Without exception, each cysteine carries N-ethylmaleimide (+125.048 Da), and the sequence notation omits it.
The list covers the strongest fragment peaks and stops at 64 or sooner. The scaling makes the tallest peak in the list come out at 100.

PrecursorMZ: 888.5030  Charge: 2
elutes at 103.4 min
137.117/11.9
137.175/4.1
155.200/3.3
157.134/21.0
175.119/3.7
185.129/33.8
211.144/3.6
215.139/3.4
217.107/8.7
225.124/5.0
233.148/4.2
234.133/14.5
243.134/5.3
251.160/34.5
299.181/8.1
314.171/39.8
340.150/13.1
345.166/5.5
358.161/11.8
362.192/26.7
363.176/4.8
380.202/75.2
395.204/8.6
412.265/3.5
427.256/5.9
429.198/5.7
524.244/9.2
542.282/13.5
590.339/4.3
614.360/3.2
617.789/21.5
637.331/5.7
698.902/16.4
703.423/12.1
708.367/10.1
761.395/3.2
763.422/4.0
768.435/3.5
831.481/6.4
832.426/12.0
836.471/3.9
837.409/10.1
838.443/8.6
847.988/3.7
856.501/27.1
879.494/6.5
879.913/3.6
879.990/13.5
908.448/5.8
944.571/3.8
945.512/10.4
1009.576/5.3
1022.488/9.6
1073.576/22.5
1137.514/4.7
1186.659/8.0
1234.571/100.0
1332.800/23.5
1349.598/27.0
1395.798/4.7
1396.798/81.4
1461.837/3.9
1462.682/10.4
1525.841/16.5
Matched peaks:
- y(1)-H2O, 137.117
- int(IA-CO), 157.134
- int(IA), 185.129
- int(PL), 211.144
- int(TL), 215.139
- b(2)-H2O, 233.148
- b(2)-NH3, 234.133
- b(2), 251.160
- y(3), 299.181
- b(3)-H2O, 362.192
- b(3)-NH3, 363.176
- b(3), 380.202
- y(4), 412.265
- b(5), 590.339
- y(6), 614.360
- y(13)++, 698.902
- b(6), 703.423
- y(7), 761.395
- y(14)++, 763.422
- y(8)-CH4SO, 768.435
- b(7), 831.481
- y(8), 832.426
- prec-CH4SO++, 856.501
- prec-H2O++, 879.494
- prec-NH3++, 879.990
- b(8), 944.571
- y(9), 945.512
- y(10)-CH4SO, 1009.576
- y(10), 1073.576
- y(11), 1186.659
- y(13)-CH4SO, 1332.800
- y(13), 1396.798
- y(14)-CH4SO, 1461.837
- y(14), 1525.841
Possible sequences:
- NK[+8.0142]EPLIQIAM[+15.9949]TTLGSK[+8.0142]: 0.99
Chemical formula: C64[13C]12H134N16[15N]4O25S
Monoisotopic mass: 1774.9834 Da
Bonds covered: 10 of 15
Neutral mass: 1774.991 Da

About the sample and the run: Organism of origin: Drosophila melanogaster. Recorded for this sample: strain: S2R+; material: cells; silac mix: Hakai knockdown (heavy) vs lacZ control knockdown (light), forward. Digestion of the proteins employed trypsin. Acquisition: HCD on Q Exactive Plus.